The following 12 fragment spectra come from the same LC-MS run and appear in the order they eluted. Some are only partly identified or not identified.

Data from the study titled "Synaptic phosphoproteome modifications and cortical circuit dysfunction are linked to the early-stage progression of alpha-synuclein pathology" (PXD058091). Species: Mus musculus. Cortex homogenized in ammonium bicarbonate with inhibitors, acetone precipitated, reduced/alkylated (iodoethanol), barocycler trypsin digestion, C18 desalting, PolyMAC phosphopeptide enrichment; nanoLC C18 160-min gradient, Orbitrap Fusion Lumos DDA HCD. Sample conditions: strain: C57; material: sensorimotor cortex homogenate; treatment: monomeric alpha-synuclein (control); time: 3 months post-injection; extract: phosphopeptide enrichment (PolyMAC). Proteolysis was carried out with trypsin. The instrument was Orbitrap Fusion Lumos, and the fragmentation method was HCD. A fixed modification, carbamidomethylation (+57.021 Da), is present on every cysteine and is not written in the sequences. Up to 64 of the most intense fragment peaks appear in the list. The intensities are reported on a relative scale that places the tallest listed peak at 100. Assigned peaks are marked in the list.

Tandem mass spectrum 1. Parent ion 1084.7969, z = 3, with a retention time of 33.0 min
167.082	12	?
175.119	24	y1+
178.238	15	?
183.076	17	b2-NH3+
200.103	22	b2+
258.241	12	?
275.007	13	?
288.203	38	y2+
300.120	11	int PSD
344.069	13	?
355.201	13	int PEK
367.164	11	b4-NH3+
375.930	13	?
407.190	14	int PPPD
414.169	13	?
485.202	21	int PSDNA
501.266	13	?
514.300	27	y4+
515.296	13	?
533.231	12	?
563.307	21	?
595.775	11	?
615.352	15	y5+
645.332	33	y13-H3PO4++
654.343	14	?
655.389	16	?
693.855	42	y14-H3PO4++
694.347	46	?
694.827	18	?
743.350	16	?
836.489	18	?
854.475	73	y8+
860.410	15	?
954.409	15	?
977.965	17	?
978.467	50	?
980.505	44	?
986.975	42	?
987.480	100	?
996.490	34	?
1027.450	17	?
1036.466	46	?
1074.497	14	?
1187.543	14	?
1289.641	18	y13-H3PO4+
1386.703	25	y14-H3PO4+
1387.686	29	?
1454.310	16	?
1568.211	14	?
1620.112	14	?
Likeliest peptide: AQPSDNAPEKGNKS(ph)PS(ph)PPPDGS(ph)PAATPEIR, likely; alternatively AQPS(ph)DNAPEKGNKSPS(ph)PPPDGS(ph)PAATPEIR, unlikely; alternatively AQPS(ph)DNAPEKGNKS(ph)PSPPPDGS(ph)PAATPEIR, unlikely
Source protein: Myc box-dependent-interacting protein 1 (Bin1, O08539) | Protein's organism: Mus musculus

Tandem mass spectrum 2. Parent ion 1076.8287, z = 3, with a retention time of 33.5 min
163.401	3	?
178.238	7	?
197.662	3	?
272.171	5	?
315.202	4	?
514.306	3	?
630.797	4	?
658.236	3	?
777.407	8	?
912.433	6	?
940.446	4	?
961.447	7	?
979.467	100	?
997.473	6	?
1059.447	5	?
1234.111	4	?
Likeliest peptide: none found

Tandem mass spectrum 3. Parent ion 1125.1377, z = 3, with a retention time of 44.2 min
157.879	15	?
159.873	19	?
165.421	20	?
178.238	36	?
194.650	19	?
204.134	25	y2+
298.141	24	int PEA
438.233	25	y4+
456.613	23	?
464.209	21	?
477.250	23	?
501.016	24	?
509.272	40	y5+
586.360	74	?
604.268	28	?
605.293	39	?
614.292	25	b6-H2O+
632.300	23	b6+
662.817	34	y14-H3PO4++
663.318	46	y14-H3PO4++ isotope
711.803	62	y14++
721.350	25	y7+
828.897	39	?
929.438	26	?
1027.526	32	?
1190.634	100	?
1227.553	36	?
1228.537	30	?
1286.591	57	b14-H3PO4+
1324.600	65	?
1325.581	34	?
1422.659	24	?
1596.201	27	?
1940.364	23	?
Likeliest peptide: SSTEARPGTSTAGT(ph)PDGPEAPPGPDAS(ph)PDASFGK at M+1, unlikely; alternatively SSTEARPGTS(ph)TAGTPDGPEAPPGPDAS(ph)PDASFGK at M+1, unlikely; alternatively SSTEARPGTST(ph)AGTPDGPEAPPGPDAS(ph)PDASFGK at M+1, unlikely; alternatively S(ph)STEARPGTSTAGTPDGPEAPPGPDAS(ph)PDASFGK at M+1, unlikely

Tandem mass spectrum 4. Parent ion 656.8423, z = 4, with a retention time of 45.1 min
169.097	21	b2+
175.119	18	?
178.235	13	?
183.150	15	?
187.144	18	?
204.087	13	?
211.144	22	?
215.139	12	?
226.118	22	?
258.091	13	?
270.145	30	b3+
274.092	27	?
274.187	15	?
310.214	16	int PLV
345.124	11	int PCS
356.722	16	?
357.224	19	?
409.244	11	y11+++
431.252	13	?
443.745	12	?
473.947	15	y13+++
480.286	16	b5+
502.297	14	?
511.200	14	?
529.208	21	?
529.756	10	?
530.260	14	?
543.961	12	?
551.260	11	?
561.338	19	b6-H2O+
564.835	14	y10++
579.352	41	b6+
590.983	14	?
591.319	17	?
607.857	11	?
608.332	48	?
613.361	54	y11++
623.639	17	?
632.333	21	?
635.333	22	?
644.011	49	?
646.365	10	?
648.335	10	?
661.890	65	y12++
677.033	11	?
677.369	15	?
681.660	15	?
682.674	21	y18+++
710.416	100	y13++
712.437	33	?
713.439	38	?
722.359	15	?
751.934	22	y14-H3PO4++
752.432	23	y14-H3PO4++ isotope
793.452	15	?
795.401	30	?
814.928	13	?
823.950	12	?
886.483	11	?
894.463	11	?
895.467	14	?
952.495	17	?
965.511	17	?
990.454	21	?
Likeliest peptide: PATPLVPCSTT(ph)PPPPPPRPPSRPK, likely

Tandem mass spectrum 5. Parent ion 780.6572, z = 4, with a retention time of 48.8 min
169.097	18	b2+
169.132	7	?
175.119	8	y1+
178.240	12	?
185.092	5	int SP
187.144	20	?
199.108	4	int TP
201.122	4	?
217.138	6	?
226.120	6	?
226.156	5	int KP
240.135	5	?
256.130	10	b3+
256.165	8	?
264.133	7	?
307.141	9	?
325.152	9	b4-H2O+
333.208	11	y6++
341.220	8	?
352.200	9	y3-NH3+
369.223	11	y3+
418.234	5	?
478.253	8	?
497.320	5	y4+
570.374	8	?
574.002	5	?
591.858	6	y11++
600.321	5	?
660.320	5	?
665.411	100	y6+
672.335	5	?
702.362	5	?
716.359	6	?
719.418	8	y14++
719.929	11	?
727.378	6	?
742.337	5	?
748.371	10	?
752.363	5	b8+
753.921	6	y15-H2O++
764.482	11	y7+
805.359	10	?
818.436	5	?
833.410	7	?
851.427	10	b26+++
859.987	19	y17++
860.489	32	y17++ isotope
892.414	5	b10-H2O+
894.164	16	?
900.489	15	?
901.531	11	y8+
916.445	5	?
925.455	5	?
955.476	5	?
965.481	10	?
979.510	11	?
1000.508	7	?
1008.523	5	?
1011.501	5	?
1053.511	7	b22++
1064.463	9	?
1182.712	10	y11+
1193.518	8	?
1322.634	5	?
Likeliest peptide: PASSPPSQSAS(ph)PVKPPSPGTPALHVPAKPPR, possible; alternatively PASS(ph)PPSQSASPVKPPSPGTPALHVPAKPPR, unlikely; alternatively PASSPPSQS(ph)ASPVKPPSPGTPALHVPAKPPR, unlikely
Source protein: Caskin-1 (Caskin1, Q6P9K8) | Protein's organism: Mus musculus

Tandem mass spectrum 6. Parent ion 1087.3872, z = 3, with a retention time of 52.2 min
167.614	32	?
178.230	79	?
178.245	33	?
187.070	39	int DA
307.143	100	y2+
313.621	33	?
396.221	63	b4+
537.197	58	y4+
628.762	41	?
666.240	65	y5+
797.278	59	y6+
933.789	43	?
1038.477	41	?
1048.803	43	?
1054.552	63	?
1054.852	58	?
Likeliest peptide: LPANISEDAEEGEVS(ph)DEDS(ph)ADEMEDDCK at M+1, unlikely; alternatively LPANIS(ph)EDAEEGEVS(ph)DEDSADEMEDDCK at M+1, unlikely; alternatively LPANIS(ph)EDAEEGEVSDEDS(ph)ADEMEDDCK at M+1, unlikely

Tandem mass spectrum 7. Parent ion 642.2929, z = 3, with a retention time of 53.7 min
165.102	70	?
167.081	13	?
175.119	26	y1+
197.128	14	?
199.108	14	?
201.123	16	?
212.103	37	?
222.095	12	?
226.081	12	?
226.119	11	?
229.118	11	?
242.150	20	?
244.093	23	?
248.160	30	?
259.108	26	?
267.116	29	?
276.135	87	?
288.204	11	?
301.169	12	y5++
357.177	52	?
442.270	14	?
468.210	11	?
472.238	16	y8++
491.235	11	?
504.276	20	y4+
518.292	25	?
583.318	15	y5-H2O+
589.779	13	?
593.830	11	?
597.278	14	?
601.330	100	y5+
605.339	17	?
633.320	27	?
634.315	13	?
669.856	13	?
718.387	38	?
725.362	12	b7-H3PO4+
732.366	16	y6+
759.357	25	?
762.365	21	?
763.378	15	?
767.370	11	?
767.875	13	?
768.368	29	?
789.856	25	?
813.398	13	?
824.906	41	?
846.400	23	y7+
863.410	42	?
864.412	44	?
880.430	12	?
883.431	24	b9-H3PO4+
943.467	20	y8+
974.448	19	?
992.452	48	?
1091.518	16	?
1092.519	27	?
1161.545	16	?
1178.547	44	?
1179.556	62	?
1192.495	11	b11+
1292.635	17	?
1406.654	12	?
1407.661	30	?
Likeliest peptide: AKEVS(ph)PMSAPNMPSIER at M+1, likely

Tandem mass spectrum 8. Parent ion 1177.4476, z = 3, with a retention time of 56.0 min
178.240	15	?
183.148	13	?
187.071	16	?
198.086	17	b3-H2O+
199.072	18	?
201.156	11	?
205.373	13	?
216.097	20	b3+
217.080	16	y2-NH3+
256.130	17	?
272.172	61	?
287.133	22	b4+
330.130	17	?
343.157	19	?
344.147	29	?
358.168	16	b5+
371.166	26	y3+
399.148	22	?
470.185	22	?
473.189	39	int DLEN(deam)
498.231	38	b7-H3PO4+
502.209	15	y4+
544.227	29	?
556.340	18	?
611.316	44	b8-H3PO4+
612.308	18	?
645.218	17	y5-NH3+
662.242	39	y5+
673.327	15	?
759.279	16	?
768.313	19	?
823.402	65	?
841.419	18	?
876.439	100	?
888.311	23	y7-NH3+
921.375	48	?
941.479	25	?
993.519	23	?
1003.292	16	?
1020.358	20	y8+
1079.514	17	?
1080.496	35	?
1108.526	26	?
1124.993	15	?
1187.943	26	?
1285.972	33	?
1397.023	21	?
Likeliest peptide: GASAAT(ph)GIPLESDEDSNDNDNDLEN(deam)ENCMHTN, possible; alternatively GASAAT(ph)GIPLESDEDSNDNDNDLENEN(deam)CMHTN, unlikely

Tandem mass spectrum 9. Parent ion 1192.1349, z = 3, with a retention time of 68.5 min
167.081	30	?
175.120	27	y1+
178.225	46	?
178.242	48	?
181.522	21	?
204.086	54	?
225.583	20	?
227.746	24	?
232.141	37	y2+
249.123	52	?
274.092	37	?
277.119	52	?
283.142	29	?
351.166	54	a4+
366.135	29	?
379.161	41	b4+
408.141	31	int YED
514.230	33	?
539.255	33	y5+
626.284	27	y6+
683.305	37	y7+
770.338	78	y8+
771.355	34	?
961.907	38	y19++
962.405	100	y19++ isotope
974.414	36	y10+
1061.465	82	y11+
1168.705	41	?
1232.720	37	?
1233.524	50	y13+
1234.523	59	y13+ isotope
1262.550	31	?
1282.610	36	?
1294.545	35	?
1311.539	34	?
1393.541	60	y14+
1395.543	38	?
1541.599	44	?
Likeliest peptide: SSGFYEDPSSTGGPDS(ph)PPSTFCGDSGFSGSGSYGR at M+1, unlikely; alternatively SSGFYEDPS(ph)STGGPDSPPSTFCGDSGFSGSGSYGR at M+1, unlikely; alternatively SSGFYEDPSS(ph)TGGPDSPPSTFCGDSGFSGSGSYGR at M+1, unlikely; alternatively SSGFY(ph)EDPSSTGGPDSPPSTFCGDSGFSGSGSYGR at M+1, unlikely

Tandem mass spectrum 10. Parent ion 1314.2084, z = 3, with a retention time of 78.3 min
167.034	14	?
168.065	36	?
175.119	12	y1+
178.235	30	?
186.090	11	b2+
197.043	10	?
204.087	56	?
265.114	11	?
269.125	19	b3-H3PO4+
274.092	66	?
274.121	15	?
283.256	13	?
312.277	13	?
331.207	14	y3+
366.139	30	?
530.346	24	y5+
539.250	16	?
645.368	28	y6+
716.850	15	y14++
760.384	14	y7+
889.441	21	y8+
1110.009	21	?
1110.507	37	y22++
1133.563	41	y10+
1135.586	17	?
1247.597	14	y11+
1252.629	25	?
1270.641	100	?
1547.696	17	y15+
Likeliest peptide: GQT(ph)YATEWSDDESGNPFGGNEAN(deam)GGANPFEDDAKGVR, unlikely; alternatively GQTYATEWSDDES(ph)GNPFGGNEANGGANPFEDDAKGVR at M+1, unlikely; alternatively GQTYATEWS(ph)DDESGNPFGGNEANGGANPFEDDAKGVR at M+1, unlikely; alternatively GQTYAT(ph)EWSDDESGNPFGGNEANGGANPFEDDAKGVR at M+1, unlikely

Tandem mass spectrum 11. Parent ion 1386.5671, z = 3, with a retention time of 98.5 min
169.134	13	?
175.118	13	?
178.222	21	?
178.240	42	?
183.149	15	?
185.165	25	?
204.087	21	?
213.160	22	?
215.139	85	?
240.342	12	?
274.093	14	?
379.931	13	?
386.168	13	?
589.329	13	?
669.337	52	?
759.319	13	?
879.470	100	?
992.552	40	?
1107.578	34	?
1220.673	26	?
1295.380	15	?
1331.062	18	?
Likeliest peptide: no reliable match

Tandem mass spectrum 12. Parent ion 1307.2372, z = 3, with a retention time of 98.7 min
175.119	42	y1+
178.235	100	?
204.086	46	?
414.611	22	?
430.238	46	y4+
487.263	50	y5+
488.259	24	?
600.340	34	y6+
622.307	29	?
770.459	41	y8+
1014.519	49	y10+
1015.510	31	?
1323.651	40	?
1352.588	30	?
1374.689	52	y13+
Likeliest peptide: QGSVEPESDCSQTVS(ph)PDTLCSSLCSLEDGLLGSPAR at M+1, unlikely; alternatively QGSVEPESDCSQTVSPDTLCS(ph)SLCSLEDGLLGSPAR at M+1, unlikely; alternatively QGSVEPESDCSQTVSPDTLCSS(ph)LCSLEDGLLGSPAR at M+1, unlikely